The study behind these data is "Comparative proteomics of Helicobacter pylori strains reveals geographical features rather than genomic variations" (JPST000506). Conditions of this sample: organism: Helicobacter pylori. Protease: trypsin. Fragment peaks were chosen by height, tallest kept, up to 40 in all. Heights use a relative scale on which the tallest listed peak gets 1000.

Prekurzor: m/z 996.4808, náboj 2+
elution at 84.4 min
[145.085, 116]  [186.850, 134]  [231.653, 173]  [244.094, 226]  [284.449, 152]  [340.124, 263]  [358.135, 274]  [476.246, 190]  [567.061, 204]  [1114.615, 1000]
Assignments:
476.246,y5
1114.615,y11
244.094,b2
358.135,b3
340.124,b3-H2O
Possible peptides:
* ENNLDYEPSEILVSNGAK (0.60)